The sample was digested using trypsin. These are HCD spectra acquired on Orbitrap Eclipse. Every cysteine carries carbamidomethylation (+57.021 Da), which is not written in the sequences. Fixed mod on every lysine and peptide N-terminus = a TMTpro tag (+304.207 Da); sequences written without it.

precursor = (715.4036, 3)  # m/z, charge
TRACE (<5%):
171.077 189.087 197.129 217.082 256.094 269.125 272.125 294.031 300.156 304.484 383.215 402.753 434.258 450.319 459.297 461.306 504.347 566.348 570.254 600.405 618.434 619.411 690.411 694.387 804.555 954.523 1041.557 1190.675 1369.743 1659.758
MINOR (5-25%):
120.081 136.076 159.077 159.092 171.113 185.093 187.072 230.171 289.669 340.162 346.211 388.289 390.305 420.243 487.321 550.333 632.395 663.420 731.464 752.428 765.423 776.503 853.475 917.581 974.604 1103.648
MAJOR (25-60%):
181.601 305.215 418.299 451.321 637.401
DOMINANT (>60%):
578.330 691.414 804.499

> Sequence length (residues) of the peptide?
Its length is 13 residues.

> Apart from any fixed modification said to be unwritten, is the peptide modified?
Nope.

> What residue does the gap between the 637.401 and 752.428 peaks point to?
The gap is 115.027, which matches aspartate (D), residue mass 115.027.

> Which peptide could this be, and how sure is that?
  ICLLLGESTTDWK (almost certain)

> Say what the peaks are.
159.077 [int(GE-CO)]; 159.092 [imm W]; 171.077 [int(ST-H2O)]; 171.113 [int(LG)]; 187.072 [int(GE)]; 189.087 [int(ST)]; 217.082 [int(ES)]; 300.156 [int(LGE)]; 305.215 [intact tag]; 390.305 [a_1]; 418.299 [b_1]; 451.321 [y_1]; 550.333 [a_2]; 578.330 [b_2]; 637.401 [y_2]; 663.420 [a_3]; 691.414 [b_3]; 752.428 [y_3]; 776.503 [a_4]; 804.499 [b_4]; 853.475 [y_4]; 917.581 [b_5]; 954.523 [y_5]; 974.604 [b_6]; 1041.557 [y_6]; 1103.648 [b_7]; 1190.675 [b_8]

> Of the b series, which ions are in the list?
b1, b2, b3, b4, b5, b6, b7 and b8.